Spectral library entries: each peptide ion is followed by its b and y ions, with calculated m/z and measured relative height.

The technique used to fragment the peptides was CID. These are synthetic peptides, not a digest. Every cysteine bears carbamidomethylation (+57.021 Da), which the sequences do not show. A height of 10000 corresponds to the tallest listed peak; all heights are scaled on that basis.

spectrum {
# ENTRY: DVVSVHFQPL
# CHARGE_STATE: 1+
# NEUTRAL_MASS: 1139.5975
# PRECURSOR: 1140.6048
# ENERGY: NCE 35
mass/charge I(rel) Annotation
357.213 21 y3+
401.203 26 b4+
500.271 62 b5+
504.282 30 y4+
637.330 1580 b6+
641.341 1002 y5+
740.409 190 y6+
784.399 2744 b7+
827.441 369 y7+
912.457 10000 b8+
926.509 209 y8+
1009.510 593 b9+
1025.578 651 y9+
}

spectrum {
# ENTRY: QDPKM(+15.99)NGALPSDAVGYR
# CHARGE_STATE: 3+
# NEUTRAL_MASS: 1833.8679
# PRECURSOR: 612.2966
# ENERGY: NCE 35
mass/charge I(rel) Annotation
175.119 27 y1+
198.106 41 y3++
235.124 36 b4++
244.093 206 b2+
247.640 6 y4++
283.158 77 y5++
338.182 91 y2+
341.146 90 b3+
384.188 35 y7++
394.174 84 b7++
395.204 721 y3+
429.692 659 b8++
432.714 7305 y8++
469.241 568 b4+
486.234 3472 b9++
489.256 1665 y9++
494.272 518 y4+
534.761 121 b10++
553.285 81 y11++
565.309 676 y5+
578.277 237 b11++
616.276 62 b5+
671.309 262 b13++
680.336 720 y6+
730.319 133 b6+
749.354 173 b15++
767.368 914 y7+
787.340 185 b7+
796.398 2437 y15++
830.885 72 b16++
853.912 155 y16++
858.377 676 b8+
864.421 10000 y8+
971.461 1647 b9+
977.505 634 y9+
1048.542 97 y10+
1068.514 12 b10+
1105.564 23 y11+
1219.607 4 y12+
1366.642 2 y13+
}

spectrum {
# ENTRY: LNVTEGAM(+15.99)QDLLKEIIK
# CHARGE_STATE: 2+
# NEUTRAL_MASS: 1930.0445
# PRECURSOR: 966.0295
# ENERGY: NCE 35
mass/charge I(rel) Annotation
327.203 425 b3+
373.281 1197 y3+
428.250 583 b4+
486.310 207 y8++
502.324 3154 y4+
550.340 735 y9++
557.293 1215 b5+
614.314 692 b6+
623.857 706 y10++
630.419 4170 y5+
685.352 1373 b7+
687.887 1794 y12++
715.371 731 b13++
743.503 4353 y6+
752.408 2208 y13++
779.893 3450 b14++
802.932 9932 y14++
832.387 931 b8+
836.435 2061 b15++
852.466 6597 y15++
856.587 6816 y7+
892.977 1801 b16++
909.487 3713 y16++
960.445 80 b9+
971.614 796 y8+
1075.472 2512 b10+
1099.672 3325 y9+
1188.557 3416 b11+
1246.708 3923 y10+
1301.641 4385 b12+
1317.745 2505 y11+
1374.766 10000 y12+
1429.736 912 b13+
1503.809 2476 y13+
1558.778 2822 b14+
1604.856 1602 y14+
1671.862 4102 b15+
1703.925 521 y15+
1784.946 1304 b16+
}

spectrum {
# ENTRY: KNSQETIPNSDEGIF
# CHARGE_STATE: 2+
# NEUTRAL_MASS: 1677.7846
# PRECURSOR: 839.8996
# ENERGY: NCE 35
mass/charge I(rel) Annotation
243.145 4 b2+
279.170 9 y2+
330.177 23 b3+
336.192 21 y3+
401.209 7 b7++
458.236 42 b4+
465.234 36 y4+
550.273 2 b10++
580.261 18 y5+
587.278 158 b5+
667.293 75 y6+
672.307 70 b12++
688.326 351 b6+
700.818 147 b13++
757.360 1606 b14++
781.336 108 y7+
801.410 10000 b7+
878.389 9448 y8+
898.463 62 b8+
991.473 319 y9+
1012.506 134 b9+
1092.521 174 y10+
1099.538 76 b10+
1214.565 124 b11+
1221.563 87 y11+
1343.607 85 b12+
1349.622 11 y12+
1400.629 56 b13+
1436.654 37 y13+
1513.713 11 b14+
1550.697 14 y14+
}

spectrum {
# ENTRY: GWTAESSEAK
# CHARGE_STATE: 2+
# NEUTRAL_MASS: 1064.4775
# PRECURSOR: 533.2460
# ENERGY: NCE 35
mass/charge I(rel) Annotation
218.150 606 y2+
244.108 4290 b2+
261.132 82 y5++
325.653 28 y6++
345.156 2036 b3+
347.193 510 y3+
361.172 81 y7++
411.696 599 y8++
416.193 947 b4+
434.225 1343 y4+
504.735 436 y9++
521.257 1782 y5+
545.235 627 b5+
632.267 953 b6+
650.299 3164 y6+
719.299 482 b7+
721.336 4812 y7+
822.384 10000 y8+
848.342 531 b8+
919.379 1170 b9+
1008.463 6 y9+
}

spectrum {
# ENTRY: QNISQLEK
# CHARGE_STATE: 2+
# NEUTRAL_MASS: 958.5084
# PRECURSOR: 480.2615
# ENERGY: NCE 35
mass/charge I(rel) Annotation
147.113 815 y1+
243.109 746 b2+
259.153 190 y4++
276.155 1619 y2+
356.193 773 b3+
359.211 629 y6++
389.239 2832 y3+
416.232 156 y7++
443.225 166 b4+
517.298 1796 y4+
571.283 196 b5+
604.330 10000 y5+
684.367 340 b6+
717.414 2365 y6+
813.410 415 b7+
831.457 263 y7+
}

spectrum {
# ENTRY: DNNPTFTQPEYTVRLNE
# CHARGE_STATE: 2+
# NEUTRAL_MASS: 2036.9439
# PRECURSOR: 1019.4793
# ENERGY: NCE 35
mass/charge I(rel) Annotation
344.120 164 b3+
375.187 178 y3+
441.173 127 b4+
512.259 111 y8++
531.289 1425 y4+
542.221 247 b5+
624.815 130 y10++
630.357 1061 y5+
675.338 168 y11++
689.289 591 b6+
731.405 2678 y6+
790.337 944 b7+
799.396 444 y13++
832.389 950 b14++
847.923 7129 y14++
888.931 1857 b15++
894.468 1115 y7+
904.944 2356 y15++
918.395 2401 b8+
945.953 4326 b16++
961.966 3564 y16++
1023.511 55 y8+
1120.563 10000 y9+
1144.491 517 b10+
1248.622 2458 y10+
1307.554 946 b11+
1349.670 3000 y11+
1408.602 354 b12+
1496.738 765 y12+
1507.670 289 b13+
1597.786 157 y13+
1663.771 660 b14+
1694.838 440 y14+
1776.855 243 b15+
}

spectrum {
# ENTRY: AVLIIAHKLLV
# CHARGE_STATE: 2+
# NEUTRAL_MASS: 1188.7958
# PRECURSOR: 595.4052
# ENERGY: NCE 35
mass/charge I(rel) Annotation
171.113 257 b2+
231.170 921 y2+
284.197 3198 b3+
305.208 33 y5++
344.254 89 y3+
359.734 20 b7++
397.268 3003 y7++
397.281 3003 b4+
423.782 263 b8++
453.810 920 y8++
472.349 1351 y4+
480.324 2720 b9++
510.352 3462 y9++
510.365 3462 b5+
536.866 10000 b10++
559.887 302 y10++
581.402 925 b6+
609.408 1787 y5+
680.445 3069 y6+
718.461 916 b7+
793.529 3677 y7+
846.556 1478 b8+
906.614 1191 y8+
959.640 2321 b9+
1019.698 517 y9+
1072.724 116 b10+
1118.766 3 y10+
}

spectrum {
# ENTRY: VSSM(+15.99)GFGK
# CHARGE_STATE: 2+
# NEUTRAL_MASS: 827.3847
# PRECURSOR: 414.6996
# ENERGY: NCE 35
mass/charge I(rel) Annotation
147.113 283 y1+
187.108 3242 b2+
204.134 701 y2+
274.140 3325 b3+
278.133 220 y5++
321.649 1401 y6++
351.203 469 y3+
365.165 1229 y7++
408.224 2186 y4+
421.175 174 b4+
478.197 209 b5+
555.260 7349 y5+
625.265 671 b6+
642.292 10000 y6+
682.286 480 b7+
729.324 5566 y7+
}

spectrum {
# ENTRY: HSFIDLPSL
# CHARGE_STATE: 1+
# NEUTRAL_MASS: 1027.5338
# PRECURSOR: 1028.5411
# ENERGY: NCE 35
mass/charge I(rel) Annotation
316.187 162 y3+
372.167 240 b3+
429.271 88 y4+
485.251 719 b4+
544.298 6 y5+
600.278 2527 b5+
657.382 140 y6+
713.362 10000 b6+
804.450 164 y7+
810.414 269 b7+
891.482 81 y8+
897.446 648 b8+
}

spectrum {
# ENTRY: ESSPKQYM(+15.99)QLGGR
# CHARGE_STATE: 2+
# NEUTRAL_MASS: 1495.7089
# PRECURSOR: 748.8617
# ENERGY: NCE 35
mass/charge I(rel) Annotation
217.082 8 b2+
232.140 257 y2+
289.162 1234 y3+
304.114 95 b3+
329.164 33 b6++
339.174 39 y6++
401.167 33 b4+
402.246 729 y4+
410.695 7 b7++
420.705 31 y7++
484.213 33 b8++
529.262 284 b5+
530.305 1304 y5+
548.782 1183 y9++
597.308 10000 y10++
633.295 406 b11++
640.824 3120 y11++
657.320 800 b6+
677.340 1964 y6+
684.340 6079 y12++
820.384 461 b7+
840.403 4009 y7+
967.419 154 b8+
968.462 4180 y8+
1095.478 181 b9+
1096.557 801 y9+
1193.609 834 y10+
1208.562 394 b10+
1265.583 98 b11+
1280.642 99 y11+
1322.604 220 b12+
1367.674 12 y12+
}

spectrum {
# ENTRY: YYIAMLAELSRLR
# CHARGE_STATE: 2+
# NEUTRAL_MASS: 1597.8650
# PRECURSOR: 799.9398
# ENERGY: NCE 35
mass/charge I(rel) Annotation
288.203 1427 y2+
327.134 9409 b2+
387.235 450 y6++
440.218 4810 b3+
444.304 887 y3+
479.296 3809 y8++
511.255 3984 b4+
531.336 1780 y4+
544.816 2214 y9++
580.334 5190 y10++
636.876 7998 y11++
642.296 3914 b5+
644.420 10000 y5+
656.342 632 b11++
718.408 4189 y12++
755.380 3550 b6+
773.463 2991 y6+
826.417 2015 b7+
844.500 6694 y7+
955.459 2264 b8+
957.584 6055 y8+
1068.543 958 b9+
1088.625 4358 y9+
1155.575 210 b10+
1159.662 4399 y10+
1272.746 1633 y11+
1311.677 6387 b11+
1424.761 7505 b12+
1435.809 85 y12+
}

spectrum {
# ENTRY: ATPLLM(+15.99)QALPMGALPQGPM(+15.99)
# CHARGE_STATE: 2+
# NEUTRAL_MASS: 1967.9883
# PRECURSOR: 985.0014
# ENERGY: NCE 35
mass/charge I(rel) Annotation
320.127 470 y3+
496.313 865 b5+
545.239 4629 y5+
643.348 795 b6+
658.323 1279 y6+
729.360 877 y7+
771.407 766 b7+
786.381 796 y8+
842.444 645 b8+
917.422 886 y9+
955.528 7129 b9+
1014.475 10000 y10+
1052.581 696 b10+
1127.559 688 y11+
1183.621 980 b11+
1198.596 690 y12+
1240.643 153 b12+
1311.680 1931 b13+
1326.654 517 y13+
1424.764 4871 b14+
1473.690 674 y14+
1521.817 557 b15+
1586.774 120 y15+
1649.875 692 b16+
1706.897 3269 b17+
}